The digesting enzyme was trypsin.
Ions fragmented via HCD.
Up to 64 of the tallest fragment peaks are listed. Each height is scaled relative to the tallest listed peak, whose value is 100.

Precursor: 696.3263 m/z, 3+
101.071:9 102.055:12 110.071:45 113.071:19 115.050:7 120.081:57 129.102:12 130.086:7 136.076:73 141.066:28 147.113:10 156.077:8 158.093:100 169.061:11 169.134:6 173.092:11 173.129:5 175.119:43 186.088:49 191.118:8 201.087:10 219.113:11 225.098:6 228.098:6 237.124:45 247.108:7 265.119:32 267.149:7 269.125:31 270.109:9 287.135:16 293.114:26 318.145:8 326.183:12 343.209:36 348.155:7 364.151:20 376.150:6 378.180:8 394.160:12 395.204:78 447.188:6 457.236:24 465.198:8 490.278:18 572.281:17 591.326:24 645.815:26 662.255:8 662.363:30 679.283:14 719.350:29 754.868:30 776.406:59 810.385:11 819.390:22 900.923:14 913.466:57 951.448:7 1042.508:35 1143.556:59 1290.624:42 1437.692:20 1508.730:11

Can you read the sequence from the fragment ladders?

Precursor m/z 696.3263 at 3+ works out to 2085.957 Da neutral mass.

From the C-terminus, the y series, with water plus one proton (19.018) as its origin:
y1 175.119: +156.101 = R
y3 343.209: +168.090 = a gap (could be A + P, in either order)
y4 490.278: +147.069 = F
y5 591.326: +101.048 = T
y6 662.363: +71.037 = A
y7 776.406: +114.043 = N
y8 913.466: +137.060 = H
y9 1042.508: +129.042 = E
y10 1143.556: +101.048 = T
y11 1290.624: +147.068 = F
y12 1437.692: +147.068 = F
y13 1508.730: +71.038 = A
Last y ion to MH+: 578.23 = unidentified residues

b-ion series, N-terminus onward, starting at 1.007 (a proton):
b2 186.088: +185.081 = a gap (could be A + N, or G + Q, in either order)
b3 287.135: +101.047 = T

Across the two ladders, b 287.135 to the complement of y 1508.730: 292.11 = a gap (could be E + Y, in either order)

Combined: (185.081 Da)T(292.11 Da)AFFTEHNATF(168.090 Da)R. These steps give only the mass of each gap.

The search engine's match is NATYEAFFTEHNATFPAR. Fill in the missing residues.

185.081 = NA (calculated 185.080)
292.11 = YE (calculated 292.106)
168.090 = PA (calculated 168.090)
Whole peptide: calculated 2085.954 Da, measured 2085.957.

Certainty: 0.99
Matched peaks: {"158.093": "a2", "136.076": "Y immonium", "1143.556": "y10", "776.406": "y7", "913.466": "y8", "120.081": "F immonium", "186.088": "b2", "110.071": "H immonium", "237.124": "int. TY-CO", "175.119": "y1", "1290.624": "y11", "343.209": "y3", "1042.508": "y9", "265.119": "int. TY", "269.125": "b3-H2O", "662.363": "y6", "754.868": "y13++", "719.350": "y12++", "645.815": "y11++", "293.114": "int. YE", "591.326": "y5", "457.236": "y8++", "819.390": "y14++", "364.151": "int. YEA", "1437.692": "y12", "490.278": "y4", "572.281": "y10++", "287.135": "b3", "900.923": "y15++", "326.183": "y3-NH3", "394.160": "int. TYE", "102.055": "E immonium", "810.385": "y14-H2O++", "1508.730": "y13", "219.113": "int. AF", "169.061": "b2-NH3", "173.092": "int. AT", "201.087": "int. EA", "270.109": "b3-NH3", "191.118": "int. AF-CO", "465.198": "int. ATYE", "951.448": "y16++", "348.155": "int. EAF", "247.108": "int. TY-H2O", "376.150": "int. TYE-H2O"}